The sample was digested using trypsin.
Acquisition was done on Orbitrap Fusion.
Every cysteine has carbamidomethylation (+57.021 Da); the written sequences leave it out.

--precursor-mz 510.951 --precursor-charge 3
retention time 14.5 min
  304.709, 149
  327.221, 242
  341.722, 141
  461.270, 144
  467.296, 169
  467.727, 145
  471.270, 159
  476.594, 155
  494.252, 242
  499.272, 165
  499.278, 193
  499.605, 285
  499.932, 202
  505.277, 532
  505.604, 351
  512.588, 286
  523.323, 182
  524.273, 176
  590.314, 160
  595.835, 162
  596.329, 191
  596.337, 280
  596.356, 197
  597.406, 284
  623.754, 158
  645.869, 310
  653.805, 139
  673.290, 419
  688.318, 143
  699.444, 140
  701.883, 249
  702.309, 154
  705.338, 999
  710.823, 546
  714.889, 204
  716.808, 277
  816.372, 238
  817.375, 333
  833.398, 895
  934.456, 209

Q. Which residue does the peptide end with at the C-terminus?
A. Lysine, written K.

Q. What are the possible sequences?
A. KKLNLTQDENLSK (0.99)

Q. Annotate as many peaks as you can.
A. y6 705.338, y7 833.398, p-NH3 3+ 505.277, b5 597.406, y12 2+ 701.883, y7-NH3 816.372, y8 934.456, y9 2+ 524.273, b4-NH3 467.296, y5 590.314, b8 2+ 471.270, y8 2+ 467.727, y4 461.270, y6-NH3 688.318

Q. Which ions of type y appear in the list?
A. y4, y5, y6, y7, y8, y9 and y12.

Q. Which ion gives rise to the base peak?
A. m/z 705.338 is assigned as y6, that is, the last 6 residues (DENLSK), charge 1+.